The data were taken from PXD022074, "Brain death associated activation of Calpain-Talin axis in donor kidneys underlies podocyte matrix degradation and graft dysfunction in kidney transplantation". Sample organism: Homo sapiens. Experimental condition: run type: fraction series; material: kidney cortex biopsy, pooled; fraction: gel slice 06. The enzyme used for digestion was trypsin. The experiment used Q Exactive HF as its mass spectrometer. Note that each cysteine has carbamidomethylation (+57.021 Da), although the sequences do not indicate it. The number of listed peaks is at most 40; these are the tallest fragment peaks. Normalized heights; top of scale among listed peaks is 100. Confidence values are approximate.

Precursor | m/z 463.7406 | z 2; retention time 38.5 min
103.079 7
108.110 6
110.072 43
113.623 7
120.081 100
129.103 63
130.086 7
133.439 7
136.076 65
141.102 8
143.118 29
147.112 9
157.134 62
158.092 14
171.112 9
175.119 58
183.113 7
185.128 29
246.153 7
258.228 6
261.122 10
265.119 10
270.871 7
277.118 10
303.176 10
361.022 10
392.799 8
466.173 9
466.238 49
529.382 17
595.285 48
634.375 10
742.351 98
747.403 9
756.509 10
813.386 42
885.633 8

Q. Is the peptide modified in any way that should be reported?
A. No, there is none to report.

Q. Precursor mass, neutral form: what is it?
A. Mass (neutral) 925.467 Da, computed as (m/z − 1.00728) × 2.

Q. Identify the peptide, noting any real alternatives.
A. LAFEYQR
Probability correct: 99%

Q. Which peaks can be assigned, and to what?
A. 120.08: F immonium, 742.35: y5, 136.08: Y immonium, 157.13: a2, 175.12: y1, 466.24: y3, 595.29: y4, 813.39: y6, 185.13: b2, 158.09: y1-NH3, 277.12: int. FE, 303.18: y2

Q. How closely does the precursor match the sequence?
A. The error is +0.9 ppm, given a calculated m/z of 463.7402.

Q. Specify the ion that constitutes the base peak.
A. The signal at m/z 120.081 corresponds to F immonium, namely the immonium ion of phenylalanine.